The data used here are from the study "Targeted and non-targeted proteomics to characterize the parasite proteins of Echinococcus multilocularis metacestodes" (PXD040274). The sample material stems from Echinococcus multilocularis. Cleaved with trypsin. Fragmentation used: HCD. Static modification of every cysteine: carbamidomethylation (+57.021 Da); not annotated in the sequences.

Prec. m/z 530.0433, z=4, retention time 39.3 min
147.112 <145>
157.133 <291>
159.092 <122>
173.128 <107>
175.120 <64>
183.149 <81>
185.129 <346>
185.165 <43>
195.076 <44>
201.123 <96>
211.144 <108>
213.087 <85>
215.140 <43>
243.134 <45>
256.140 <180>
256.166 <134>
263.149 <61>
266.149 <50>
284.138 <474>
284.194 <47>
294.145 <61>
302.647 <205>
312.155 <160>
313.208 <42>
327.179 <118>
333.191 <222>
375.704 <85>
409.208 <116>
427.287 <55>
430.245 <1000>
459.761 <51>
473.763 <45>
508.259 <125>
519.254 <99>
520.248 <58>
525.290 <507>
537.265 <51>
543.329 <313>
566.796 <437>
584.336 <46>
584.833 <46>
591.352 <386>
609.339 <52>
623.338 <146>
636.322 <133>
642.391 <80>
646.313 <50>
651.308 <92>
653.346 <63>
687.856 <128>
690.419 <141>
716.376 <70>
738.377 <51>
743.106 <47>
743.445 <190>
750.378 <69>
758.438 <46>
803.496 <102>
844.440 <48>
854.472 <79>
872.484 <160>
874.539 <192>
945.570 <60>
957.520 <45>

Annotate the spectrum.
y1 147.112, y2 333.191, y3 430.245, y4 543.329, y5 642.391, y6 743.445, y7 872.484, b2 313.208, b4 525.290, b4++ 263.149, b5 653.346, b5++ 327.179, b6++ 375.704, b8++ 473.763, b10++ 566.796, b11++ 623.338, b12++ 687.856, b13++ 738.377, y7-H2O 854.472, b4-NH3 508.259, b5-NH3 636.322, internal AL-CO 157.133, internal TV-CO 173.128, internal LP-CO 183.149, internal AL 185.129, internal TV 201.123, internal LP 211.144, internal PD 213.087, internal LE-CO 215.140, internal LE 243.134, internal PW 284.138, internal PVD 312.155, internal PPVD 409.208, imm. W 159.092

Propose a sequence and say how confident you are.
RRPDQPPVDALETVLPWK (very high, 99%)

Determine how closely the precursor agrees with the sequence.
Calc. m/z 530.0430, error +0.6 ppm.

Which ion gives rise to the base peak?
m/z 430.245 = y3; the last 3 residues (PWK), charge 1+.